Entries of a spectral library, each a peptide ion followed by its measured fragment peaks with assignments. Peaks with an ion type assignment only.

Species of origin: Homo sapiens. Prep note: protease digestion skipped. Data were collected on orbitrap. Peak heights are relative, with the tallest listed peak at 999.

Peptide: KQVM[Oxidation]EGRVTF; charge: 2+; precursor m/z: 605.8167
<pre>
mz[84.0800] = 999 = imm. K-NH3
mz[101.0714] = 100 = imm. Q
mz[101.1078] = 72 = a1
mz[102.0552] = 20 = imm. E
mz[120.0811] = 167 = imm. F
mz[166.0859] = 46 = y1
mz[239.1498] = 149 = b2-H2O
mz[240.1332] = 228 = b2-NH3
mz[257.1605] = 68 = b2
mz[267.1334] = 30 = y2
mz[328.2341] = 25 = a3
mz[338.2195] = 41 = b3-H2O
mz[356.2289] = 72 = b3
mz[532.7653] = 53 = y9-H2O++
mz[579.3268] = 181 = y5
mz[708.3639] = 161 = y6
mz[791.4025] = 357 = y7-CH4SO
mz[855.4039] = 264 = y7
mz[890.4691] = 570 = y8-CH4SO
mz[954.4706] = 507 = y8
mz[1018.5311] = 365 = y9-CH4SO
mz[1082.5282] = 214 = y9
</pre>
Confidence in the match: very strong

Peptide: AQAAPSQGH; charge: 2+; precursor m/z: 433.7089
<pre>
mz[70.0656] = 999 = imm. P
mz[84.0448] = 175 = imm. Q-NH3
mz[101.0713] = 70 = imm. Q
mz[110.0713] = 578 = imm. H
mz[156.0763] = 174 = y1
mz[183.0768] = 218 = b2-NH3
mz[200.1032] = 514 = b2
mz[213.0979] = 57 = y2
mz[240.1319] = 106 = int. AAP
mz[271.1387] = 265 = b3
mz[324.1284] = 61 = y3-NH3
mz[507.2272] = 83 = y5-H2O
mz[525.2405] = 675 = y5
mz[596.2802] = 108 = y6
mz[667.3137] = 124 = y7
</pre>
Confidence in the match: very strong